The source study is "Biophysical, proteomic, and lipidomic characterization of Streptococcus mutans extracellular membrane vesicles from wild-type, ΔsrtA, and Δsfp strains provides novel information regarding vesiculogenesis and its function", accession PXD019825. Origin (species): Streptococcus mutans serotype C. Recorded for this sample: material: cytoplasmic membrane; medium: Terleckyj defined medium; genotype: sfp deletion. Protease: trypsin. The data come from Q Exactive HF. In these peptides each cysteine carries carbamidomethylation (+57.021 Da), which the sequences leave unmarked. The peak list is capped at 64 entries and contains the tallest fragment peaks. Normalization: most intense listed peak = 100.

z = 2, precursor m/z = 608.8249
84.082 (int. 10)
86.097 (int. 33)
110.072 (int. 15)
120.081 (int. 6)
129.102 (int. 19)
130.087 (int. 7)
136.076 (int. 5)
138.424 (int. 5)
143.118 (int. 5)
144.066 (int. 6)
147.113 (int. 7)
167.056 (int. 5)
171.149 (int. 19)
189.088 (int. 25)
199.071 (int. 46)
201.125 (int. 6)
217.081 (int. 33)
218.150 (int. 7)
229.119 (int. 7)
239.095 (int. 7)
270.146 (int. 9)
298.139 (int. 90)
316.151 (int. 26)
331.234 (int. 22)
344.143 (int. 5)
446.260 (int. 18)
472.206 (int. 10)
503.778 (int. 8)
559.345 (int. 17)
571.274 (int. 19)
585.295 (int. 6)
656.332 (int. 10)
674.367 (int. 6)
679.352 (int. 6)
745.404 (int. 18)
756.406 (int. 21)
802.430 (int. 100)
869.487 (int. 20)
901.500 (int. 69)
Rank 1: DTVVGADIDLAK (prob. 0.99)
Elemental formula: C52H89N13O20; Mass error: +0.5 ppm; Explained intensity: 76%; Bonds covered: 10 of 11; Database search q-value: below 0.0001; From protein: Transporter substrate-binding domain-containing protein (IGS65_004040, A0AAX1K640); Observed mass: 1215.635 Da; Order not fixed by the main ion series: D1-T2
Peak identities: {"802.430": "y8", "298.139": "b3-H2O", "901.500": "y9", "199.071": "b2-H2O", "86.097": "Imm-L/I", "217.081": "b2", "316.151": "b3", "189.088": "a2", "331.234": "y3", "129.102": "y1-H2O", "446.260": "y4", "745.404": "y7", "559.345": "y5", "84.082": "Imm-K-NH3", "218.150": "y2", "229.119": "DI internal", "130.087": "y1-NH3", "147.113": "y1", "674.367": "y6", "201.125": "y2-NH3", "344.143": "DID internal"}